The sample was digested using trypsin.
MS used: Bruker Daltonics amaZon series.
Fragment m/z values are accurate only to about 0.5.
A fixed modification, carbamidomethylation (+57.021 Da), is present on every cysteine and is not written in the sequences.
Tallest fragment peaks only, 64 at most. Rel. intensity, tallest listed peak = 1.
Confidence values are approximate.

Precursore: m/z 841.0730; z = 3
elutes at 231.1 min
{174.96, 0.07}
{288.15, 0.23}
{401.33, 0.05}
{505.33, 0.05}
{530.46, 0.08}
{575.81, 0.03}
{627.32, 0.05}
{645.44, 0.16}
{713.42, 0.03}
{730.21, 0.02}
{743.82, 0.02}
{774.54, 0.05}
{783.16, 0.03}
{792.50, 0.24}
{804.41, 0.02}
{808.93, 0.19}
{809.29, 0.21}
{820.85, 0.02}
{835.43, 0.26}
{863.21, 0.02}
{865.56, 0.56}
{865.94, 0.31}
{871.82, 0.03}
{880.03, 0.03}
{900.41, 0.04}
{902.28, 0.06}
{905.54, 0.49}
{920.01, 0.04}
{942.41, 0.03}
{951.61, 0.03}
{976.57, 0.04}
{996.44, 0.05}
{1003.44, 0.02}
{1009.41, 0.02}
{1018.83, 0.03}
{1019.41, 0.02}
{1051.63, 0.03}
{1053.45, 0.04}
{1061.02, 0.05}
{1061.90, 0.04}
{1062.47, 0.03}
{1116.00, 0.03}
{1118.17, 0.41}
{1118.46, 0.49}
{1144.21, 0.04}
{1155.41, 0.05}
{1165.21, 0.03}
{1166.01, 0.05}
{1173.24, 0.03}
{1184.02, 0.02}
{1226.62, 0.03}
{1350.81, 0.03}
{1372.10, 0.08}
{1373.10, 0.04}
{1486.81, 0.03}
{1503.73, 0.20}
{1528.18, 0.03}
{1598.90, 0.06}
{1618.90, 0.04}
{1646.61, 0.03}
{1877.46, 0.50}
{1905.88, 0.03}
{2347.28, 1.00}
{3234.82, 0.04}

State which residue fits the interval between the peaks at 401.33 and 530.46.
The step is 129.13; glutamate (E) has residue mass 129.04 and matches it.

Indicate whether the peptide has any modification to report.
No modification to report.

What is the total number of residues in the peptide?
Residues: 21.

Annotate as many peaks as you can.
- 288.15: y2
- 401.33: y3
- 530.46: y4
- 645.44: y5
- 792.50: y6
- 905.54: y7
- 1018.83: y8
- 1155.41: y19++
- 1503.73: b13
- 809.29: b14++
- 865.56: b15++
- 996.44: b17++
- 1061.02: b18++
- 2347.28: b20
- 627.32: y5-H2O
- 774.54: y6-H2O
- 1598.90: b14-H2O
- 1165.21: b20-H2O++
- 804.41: a8
- 835.43: parent-H2O+++

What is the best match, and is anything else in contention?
{"IVLNGGDYDYDFMIIFDELLR": "near certain"}

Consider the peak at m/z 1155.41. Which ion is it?
Ion y19++ is the peak at m/z 1155.41: the last 19 residues (LNGGDYDYDFMIIFDELLR), charge 2+.

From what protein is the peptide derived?
Bacterial repeat domain-containing protein (dnm_093440, A0A975BXQ6), residues 590 to 610.

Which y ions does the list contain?
y2, y3, y4, y5, y6, y7, y8 and y19.